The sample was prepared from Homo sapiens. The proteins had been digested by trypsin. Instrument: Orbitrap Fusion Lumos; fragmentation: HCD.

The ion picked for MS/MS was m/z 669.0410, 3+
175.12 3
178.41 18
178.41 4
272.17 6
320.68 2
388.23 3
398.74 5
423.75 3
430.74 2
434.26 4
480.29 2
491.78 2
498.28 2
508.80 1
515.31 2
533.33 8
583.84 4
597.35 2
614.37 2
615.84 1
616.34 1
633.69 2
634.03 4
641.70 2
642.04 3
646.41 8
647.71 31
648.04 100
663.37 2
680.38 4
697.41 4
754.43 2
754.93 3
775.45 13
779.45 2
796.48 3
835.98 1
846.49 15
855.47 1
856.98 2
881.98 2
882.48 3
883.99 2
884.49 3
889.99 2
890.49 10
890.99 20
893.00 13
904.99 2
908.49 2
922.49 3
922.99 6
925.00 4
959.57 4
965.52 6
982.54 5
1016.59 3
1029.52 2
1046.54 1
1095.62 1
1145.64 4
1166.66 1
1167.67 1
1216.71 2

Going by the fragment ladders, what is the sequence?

The neutral mass is 2004.101 Da for the 3+ precursor at m/z 669.0410.

y series read C-terminus first; origin at water plus a proton (19.018):
y1 175.12: +156.10 = R
y2 272.17: +97.05 = P
y4 515.31: +243.14 = maybe R + S; order not shown
y5 614.37: +99.06 = V
y 1046.54: +432.17 = unidentified residues
The gap from the last y ion to the whole peptide (MH+) is 958.57, which corresponds to unidentified residues

Reading from the N-terminal end, the b series starts at a proton (1.007):
b1 434.26: +433.25 = E with the terminal +304.21
b2 533.33: +99.07 = V
b3 646.41: +113.08 = L/I
b4 775.45: +129.04 = E
b5 846.49: +71.04 = A
b6 959.57: +113.08 = L/I
b7 1016.59: +57.02 = G
b8 1145.64: +129.05 = E

Joining the ladders at b 1145.64 and y 614.37: 246.11 = maybe M(+15.99) + V; order not shown

These singly charged ions give only part of the sequence: (tmtpro)-EVLEALGE<246.11>V<243.14>PR. L stands for leucine or isoleucine, which have the same mass.

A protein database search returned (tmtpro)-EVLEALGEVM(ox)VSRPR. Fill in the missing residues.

Gap 246.11 -> VM(ox) (246.104)
Gap 243.14 -> SR (243.133)
Whole peptide: calculated 2004.100 Da, measured 2004.101.

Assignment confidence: 99%
Fragment annotation: 175.12: y1 | 272.17: y2 | 398.74: y7-CH4SO++ | 430.74: y7++ | 434.26: b1 | 498.28: y4-NH3 | 515.31: y4 | 533.33: b2 | 583.84: y11-CH4SO++ | 597.35: y5-NH3 | 614.37: y5 | 615.84: y11++ | 616.34: y11++ isotope | 646.41: b3 | 647.71: parent-CH4SO+++ | 663.37: parent-NH3+++ | 697.41: y6-CH4SO | 775.45: b4 | 796.48: y7-CH4SO | 846.49: b5 | 959.57: b6 | 982.54: y9-CH4SO | 1016.59: b7 | 1029.52: y9-NH3 | 1046.54: y9 | 1095.62: y10-CH4SO | 1145.64: b8 | 1166.66: y11-CH4SO | 1167.67: y11-CH4SO isotope